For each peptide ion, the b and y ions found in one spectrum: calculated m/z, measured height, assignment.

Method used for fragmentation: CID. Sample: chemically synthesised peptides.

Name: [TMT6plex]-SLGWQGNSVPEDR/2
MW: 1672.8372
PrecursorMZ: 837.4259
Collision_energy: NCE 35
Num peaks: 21
290.146 31 y2
317.202 13 b1
430.286 15 b2
487.308 18 b3
516.241 82 y4
615.310 11 y5
673.387 18 b4
702.342 11 y6
801.446 30 b5
816.385 12 y7
858.467 7 b6
873.406 29 y8
972.510 15 b7
1001.465 19 y9
1059.542 38 b8
1158.610 100 b9
1187.544 18 y10
1244.565 40 y11
1357.650 22 y12
1384.706 27 b11
1499.733 70 b12

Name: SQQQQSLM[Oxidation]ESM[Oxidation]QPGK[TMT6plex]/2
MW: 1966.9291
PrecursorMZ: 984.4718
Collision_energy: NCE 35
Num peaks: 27
376.276 20 y1
433.297 6 y2
472.215 5 b4
530.350 100 y3
584.781 1 y8++
600.274 10 b5
641.323 15 y9++
658.409 15 y4
687.306 6 b6
748.868 6 y11++
800.390 9 b7
805.444 11 y5
876.927 15 y13++
892.476 35 y6
940.956 14 y14++
947.425 11 b8
1021.519 16 y7
1076.468 11 b9
1163.500 4 b10
1168.554 24 y8
1281.638 10 y9
1310.535 10 b11
1368.670 21 y10
1438.594 32 b12
1496.729 6 y11
1592.668 2 b14
1624.787 4 y12

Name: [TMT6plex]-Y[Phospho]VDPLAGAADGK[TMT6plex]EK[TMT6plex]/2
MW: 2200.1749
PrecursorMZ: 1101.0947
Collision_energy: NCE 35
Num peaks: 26
376.276 4 y1
473.200 7 b1
505.318 2 y2
572.268 4 b2
588.853 2 y7++
687.295 100 b3
757.951 15 y11++
862.576 2 y3
897.432 9 b5
913.461 2 b13++
919.598 92 y4
968.469 10 b6
1025.491 6 b7
1034.625 6 y5
1105.662 2 y6
1167.565 3 b9
1176.699 2 y7
1233.720 13 y8
1282.592 66 b10
1304.757 8 y9
1339.613 1 b11
1514.894 78 y11
1629.921 3 y12
1696.871 1 b12
1728.990 2 y13
1825.914 3 b13

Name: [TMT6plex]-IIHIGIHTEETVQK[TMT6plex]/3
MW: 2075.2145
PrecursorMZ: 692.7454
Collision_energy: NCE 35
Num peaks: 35
297.202 6 b3++
302.205 3 y3++
343.254 12 b1
353.744 6 b4++
376.276 99 y1
382.255 23 b5++
417.250 4 y5++
438.797 10 b6++
456.338 20 b2
504.334 100 y2
507.327 57 b7++
532.295 4 y7++
557.850 38 b8++
593.397 54 b3
600.825 59 y8++
603.403 71 y3
622.372 65 b9++
657.367 28 y9++
685.878 9 y10++
704.450 59 y4
706.481 35 b4
737.417 48 b11++
742.420 42 y11++
763.503 45 b5
786.951 32 b12++
810.949 16 y12++
833.493 49 y5
850.980 59 b13++
867.491 17 y13++
876.587 67 b6
962.536 45 y6
1013.646 7 b7
1063.583 43 y7
1200.642 4 y8
1370.748 1 y10

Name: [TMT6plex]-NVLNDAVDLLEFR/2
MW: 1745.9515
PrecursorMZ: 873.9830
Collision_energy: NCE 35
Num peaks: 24
322.187 24 y2
344.213 20 b1
443.282 22 b2
451.230 3 y3
539.282 1 y9++
556.366 17 b3
564.314 3 y4
670.409 15 b4
677.398 100 y5
785.435 89 b5
792.425 10 y6
856.473 48 b6
891.493 4 y7
955.541 16 b7
962.531 75 y8
1070.568 78 b8
1077.557 11 y9
1183.652 11 b9
1191.600 22 y10
1296.736 8 b10
1304.684 21 y11
1403.753 10 y12
1425.779 20 b11
1572.847 3 b12

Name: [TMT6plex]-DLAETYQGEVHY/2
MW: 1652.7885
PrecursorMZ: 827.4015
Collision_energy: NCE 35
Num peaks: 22
319.140 22 y2
345.197 5 b1
418.208 8 y3
458.281 4 b2
529.318 8 b3
547.251 1 y4
604.273 9 y5
655.307 2 y11++
658.361 81 b4
732.331 2 y6
736.865 100 b11++
759.409 17 b5
895.394 4 y7
922.472 15 b6
996.442 6 y8
1050.531 21 b7
1107.552 6 b8
1125.485 3 y9
1196.522 3 y10
1236.595 44 b9
1309.606 3 y11
1335.663 74 b10

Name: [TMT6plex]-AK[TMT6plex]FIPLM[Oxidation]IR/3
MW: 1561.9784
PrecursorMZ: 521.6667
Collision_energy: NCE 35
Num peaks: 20
175.119 9 y1
288.203 2 y2
301.207 3 b1
329.736 12 b2++
403.270 24 b3++
435.238 2 y3
453.267 17 y7++
459.812 100 b4++
508.339 4 b5++
548.323 2 y4
564.881 18 b6++
631.896 9 y8++
638.399 48 b7++
645.375 37 y5
658.465 2 b2
694.941 15 b8++
758.459 3 y6
805.534 1 b3
905.528 3 y7
918.618 4 b4

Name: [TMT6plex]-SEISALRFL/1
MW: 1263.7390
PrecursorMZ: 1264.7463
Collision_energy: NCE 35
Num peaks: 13
435.271 3 y3
446.245 27 b2
548.355 4 y4
559.329 28 b3
619.393 8 y5
646.361 39 b4
706.425 17 y6
717.398 67 b5
819.509 100 y7
830.482 70 b6
948.551 8 y8
986.583 84 b7
1133.652 47 b8

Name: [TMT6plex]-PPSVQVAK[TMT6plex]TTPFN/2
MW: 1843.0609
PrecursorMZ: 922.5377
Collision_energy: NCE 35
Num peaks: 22
377.182 2 y3
478.230 1 y4
511.308 3 b3
610.376 9 b4
633.403 23 b8++
667.388 1 y10++
683.927 29 b9++
734.450 100 b10++
738.435 9 b5
759.430 1 y12++
782.977 1 b11++
837.503 10 b6
856.511 50 b12++
908.540 6 b7
936.535 3 y6
1007.572 5 y7
1106.641 2 y8
1234.699 5 y9
1265.798 4 b8
1366.846 2 b9
1467.894 4 b10
1517.853 3 y12

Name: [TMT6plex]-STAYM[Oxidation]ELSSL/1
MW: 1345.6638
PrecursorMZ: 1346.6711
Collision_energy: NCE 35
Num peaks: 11
418.250 7 b2
489.287 20 b3
652.350 34 b4
799.386 19 b5
858.391 2 y7
928.428 75 b6
929.428 3 y8
1030.476 2 y9
1041.512 100 b7
1128.544 93 b8
1215.576 55 b9

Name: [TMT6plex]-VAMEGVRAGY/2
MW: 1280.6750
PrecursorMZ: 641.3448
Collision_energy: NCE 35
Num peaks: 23
182.081 1 y1
239.103 5 y2
283.158 1 y5++
310.140 4 y3
329.239 29 b1
400.276 22 b2
441.711 2 y8++
466.241 5 y4
477.229 5 y9++
486.779 61 b7++
522.297 8 b8++
531.316 29 b3
550.808 100 b9++
565.309 4 y5
622.331 74 y6
660.359 62 b4
717.380 26 b5
751.373 12 y7
816.449 23 b6
882.414 31 y8
953.451 80 y9
972.550 4 b7
1100.608 4 b9

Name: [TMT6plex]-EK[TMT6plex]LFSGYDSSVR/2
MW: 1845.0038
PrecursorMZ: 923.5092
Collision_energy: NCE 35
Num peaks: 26
359.213 2 b1
361.219 2 y3
448.251 72 y4
560.842 1 b6++
563.278 2 y5
699.887 9 b8++
716.471 13 b2
726.342 2 y6
743.403 3 b9++
744.406 40 y11++
783.363 6 y7
786.919 12 b10++
829.555 13 b3
836.453 20 b11++
870.395 33 y8
976.623 8 b4
1017.464 10 y9
1063.655 3 b5
1120.677 2 b6
1130.548 7 y10
1283.740 4 b7
1398.767 100 b8
1485.799 3 b9
1487.806 5 y11
1572.831 2 b10
1671.899 15 b11

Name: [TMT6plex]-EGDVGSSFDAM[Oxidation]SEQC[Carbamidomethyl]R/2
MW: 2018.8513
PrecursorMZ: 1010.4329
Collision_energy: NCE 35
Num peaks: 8
531.261 75 b3
630.330 8 b4
774.383 8 b6
897.355 58 y7
1123.510 100 b9
1194.548 8 b10
1390.536 8 y12
1489.605 33 y13

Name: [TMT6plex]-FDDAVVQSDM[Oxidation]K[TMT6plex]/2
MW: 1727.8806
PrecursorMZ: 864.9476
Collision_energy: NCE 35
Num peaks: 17
376.276 6 y1
377.239 6 b1
492.266 31 b2
523.311 31 y2
607.292 100 b3
678.330 12 b4
725.370 12 y4
777.398 38 b5
853.429 12 y5
876.466 19 b6
952.497 19 y6
1004.525 12 b7
1051.566 6 y7
1122.603 62 y8
1206.584 75 b9
1237.630 19 y9
1352.656 6 y10